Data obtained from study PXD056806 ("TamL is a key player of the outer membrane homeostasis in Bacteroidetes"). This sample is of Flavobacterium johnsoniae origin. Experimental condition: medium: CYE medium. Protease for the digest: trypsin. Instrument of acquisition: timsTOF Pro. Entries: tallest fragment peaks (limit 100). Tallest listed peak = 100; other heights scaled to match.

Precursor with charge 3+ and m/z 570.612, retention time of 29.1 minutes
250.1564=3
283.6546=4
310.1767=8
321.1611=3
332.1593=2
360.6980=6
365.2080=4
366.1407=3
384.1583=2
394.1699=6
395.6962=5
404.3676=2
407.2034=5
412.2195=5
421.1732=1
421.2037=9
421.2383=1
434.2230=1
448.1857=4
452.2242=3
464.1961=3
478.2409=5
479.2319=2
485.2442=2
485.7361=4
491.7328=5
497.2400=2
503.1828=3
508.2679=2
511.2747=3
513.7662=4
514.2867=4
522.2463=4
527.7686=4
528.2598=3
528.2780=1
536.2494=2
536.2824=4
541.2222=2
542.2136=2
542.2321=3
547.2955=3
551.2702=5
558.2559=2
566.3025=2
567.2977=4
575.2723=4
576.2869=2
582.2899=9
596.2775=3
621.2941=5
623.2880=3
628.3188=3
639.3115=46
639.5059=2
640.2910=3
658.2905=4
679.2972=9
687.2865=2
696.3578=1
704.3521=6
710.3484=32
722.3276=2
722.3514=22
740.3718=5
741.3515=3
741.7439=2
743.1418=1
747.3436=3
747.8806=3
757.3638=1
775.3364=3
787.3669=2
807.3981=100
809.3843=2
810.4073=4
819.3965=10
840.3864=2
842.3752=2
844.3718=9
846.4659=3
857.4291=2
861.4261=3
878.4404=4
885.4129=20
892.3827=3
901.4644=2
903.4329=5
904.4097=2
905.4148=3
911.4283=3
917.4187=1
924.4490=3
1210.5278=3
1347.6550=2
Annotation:
| m/z | ion |
|---|---|
| 310.18 | y2 |
| 332.16 | int YPA |
| 485.74 | y9++ |
| 582.29 | y5 |
| 639.31 | y6 |
| 710.35 | y7 |
| 722.35 | b6-H2O |
| 807.40 | y8 |
| 885.41 | b7-H2O |
| 903.43 | b7 |
Proposed peptides: {"AKYFTEYPAGSGQYK": "probable, 90%"}
PTMs: none
Bond coverage: 6 of 14
Protein: RagB/SusD domain protein (Fjoh_0404, A5FMX2)